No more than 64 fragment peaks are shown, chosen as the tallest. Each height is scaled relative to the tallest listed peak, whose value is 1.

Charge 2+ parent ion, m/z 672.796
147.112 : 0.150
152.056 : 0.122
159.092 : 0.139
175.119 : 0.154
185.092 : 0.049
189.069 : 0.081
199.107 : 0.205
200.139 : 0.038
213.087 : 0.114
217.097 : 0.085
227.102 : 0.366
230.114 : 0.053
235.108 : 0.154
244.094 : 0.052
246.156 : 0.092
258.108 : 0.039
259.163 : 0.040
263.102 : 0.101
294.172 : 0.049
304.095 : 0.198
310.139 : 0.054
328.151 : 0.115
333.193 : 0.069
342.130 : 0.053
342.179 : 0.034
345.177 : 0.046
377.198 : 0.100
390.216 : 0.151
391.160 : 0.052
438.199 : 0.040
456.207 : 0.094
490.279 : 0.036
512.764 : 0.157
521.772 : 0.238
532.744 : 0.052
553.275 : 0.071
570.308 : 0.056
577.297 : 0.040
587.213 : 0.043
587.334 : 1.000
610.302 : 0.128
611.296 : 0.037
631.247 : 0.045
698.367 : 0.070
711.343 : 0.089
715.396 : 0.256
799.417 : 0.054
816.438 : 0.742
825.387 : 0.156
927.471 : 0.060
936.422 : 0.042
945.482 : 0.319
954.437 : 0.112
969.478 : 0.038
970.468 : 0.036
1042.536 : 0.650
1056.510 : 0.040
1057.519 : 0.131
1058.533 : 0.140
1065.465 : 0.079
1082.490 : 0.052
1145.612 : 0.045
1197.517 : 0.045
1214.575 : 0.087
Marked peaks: 147.112 (y1 +K), 333.193 (y2 +W), 390.216 (y3 +G), 553.275 (y4 +Y), 610.302 (y5 +G), 711.343 (y6 +T), 825.387 (y7 +N), 954.437 (y8 +E), 1082.490 (y9 +Q), 1197.517 (y10 +D), 263.102 (b2 +FD), 391.160 (b3 +Q), 936.422 (y8-H2O), 1065.465 (y9-NH3), 532.744 (y9-H2O++), 235.108 (a2), 159.092 (imm. W)
Rank 1: FDQENTGYGWK 99%
Modified residues: none; Share of listed intensity explained: 20%; Bonds covered: 10 of 10; Protein match: ABC-type transporter, periplasmic component: HAAT family (Rmet_1862, Q1LM85); Species: Cupriavidus metallidurans; Order not fixed by the main ion series: none
Apparently also in the isolation window: MGDPETQPIMAR, charge 2, m/z 673.32; its peaks: 175.119 (y1), 189.069 (b2), 246.156 (y2), 304.095 (b3), 377.198 (y3), 490.279 (y4), 587.334 (y5), 715.396 (y6), 816.438 (y7), 945.482 (y8), 1042.536 (y9), 1214.575 (y11)

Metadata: Organism: Cupriavidus metallidurans CH34. Experimental condition: medium: Tris-buffered mineral salt medium with sodium gluconate. Proteins were cut into peptides with trypsin. Spectra were recorded on Orbitrap Exploris 480 using HCD fragmentation.